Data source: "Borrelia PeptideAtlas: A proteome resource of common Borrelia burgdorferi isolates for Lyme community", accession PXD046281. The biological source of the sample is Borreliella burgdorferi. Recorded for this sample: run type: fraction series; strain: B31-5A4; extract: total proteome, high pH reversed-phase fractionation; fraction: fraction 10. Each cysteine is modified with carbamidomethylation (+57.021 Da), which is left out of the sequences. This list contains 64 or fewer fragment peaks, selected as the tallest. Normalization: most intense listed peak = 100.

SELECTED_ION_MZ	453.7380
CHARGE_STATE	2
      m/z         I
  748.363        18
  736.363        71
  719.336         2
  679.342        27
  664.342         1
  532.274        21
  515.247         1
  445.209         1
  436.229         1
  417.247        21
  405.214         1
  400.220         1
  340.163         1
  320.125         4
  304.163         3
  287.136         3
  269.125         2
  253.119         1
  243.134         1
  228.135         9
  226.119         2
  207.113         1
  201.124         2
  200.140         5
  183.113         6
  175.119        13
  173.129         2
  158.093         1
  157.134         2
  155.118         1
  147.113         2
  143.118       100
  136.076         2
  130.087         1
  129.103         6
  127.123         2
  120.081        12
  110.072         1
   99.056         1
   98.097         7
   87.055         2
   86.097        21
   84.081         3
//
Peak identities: y1+ (175.119); y2+ (304.163); y4+ (532.274); y5+ (679.342); b2+ (228.135); y1-NH3+ (158.093); y2-NH3+ (287.136); y4-NH3+ (515.247); a2+ (200.140); Imm-L/I (86.097); Imm-N (87.055); Imm-F (120.081)
Proposed sequence: INFLN[Deamidated]ER
Est. probability: 0.75
Other candidates: INFN[Deamidated]LER - 0.20
The order of two neighbouring residues is in doubt.
Neutral mass: 905.461 Da